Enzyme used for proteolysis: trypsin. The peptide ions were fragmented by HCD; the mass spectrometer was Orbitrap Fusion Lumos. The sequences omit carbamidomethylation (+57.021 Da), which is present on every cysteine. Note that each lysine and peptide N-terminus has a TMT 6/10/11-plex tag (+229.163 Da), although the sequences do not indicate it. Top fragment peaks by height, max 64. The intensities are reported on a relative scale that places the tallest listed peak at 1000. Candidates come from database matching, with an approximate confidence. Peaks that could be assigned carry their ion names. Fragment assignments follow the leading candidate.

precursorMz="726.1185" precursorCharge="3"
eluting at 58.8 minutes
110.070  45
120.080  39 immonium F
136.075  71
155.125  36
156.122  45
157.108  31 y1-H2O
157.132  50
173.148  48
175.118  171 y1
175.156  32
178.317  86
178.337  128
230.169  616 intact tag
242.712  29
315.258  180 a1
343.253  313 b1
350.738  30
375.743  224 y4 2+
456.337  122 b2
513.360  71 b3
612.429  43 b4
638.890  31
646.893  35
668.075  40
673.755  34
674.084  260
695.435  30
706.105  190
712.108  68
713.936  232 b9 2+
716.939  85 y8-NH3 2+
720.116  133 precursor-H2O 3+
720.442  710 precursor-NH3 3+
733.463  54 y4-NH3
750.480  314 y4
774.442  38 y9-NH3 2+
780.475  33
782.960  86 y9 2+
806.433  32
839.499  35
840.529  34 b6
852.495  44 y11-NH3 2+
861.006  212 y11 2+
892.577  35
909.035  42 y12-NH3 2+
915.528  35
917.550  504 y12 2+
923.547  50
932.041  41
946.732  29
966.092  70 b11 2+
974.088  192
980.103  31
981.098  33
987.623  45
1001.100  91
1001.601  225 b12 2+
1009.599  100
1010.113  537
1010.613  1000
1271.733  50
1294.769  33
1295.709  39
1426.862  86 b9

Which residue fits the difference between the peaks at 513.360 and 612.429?
The two peaks differ by 99.069; this matches valine (V), residue mass 99.068.

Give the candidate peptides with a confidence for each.
1. IIGVDINKDKFAR 0.99

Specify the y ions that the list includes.
y1, y4, y9, y11 and y12.

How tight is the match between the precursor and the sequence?
We calculate m/z 726.1189, so the error is -0.5 ppm.

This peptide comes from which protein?
Alcohol dehydrogenase class-3 (ADH5, P11766), residues 219 to 231.

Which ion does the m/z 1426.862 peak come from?
The peak at m/z 1426.862 comes from b9, that is, the first 9 residues (IIGVDINKD), charge 1+.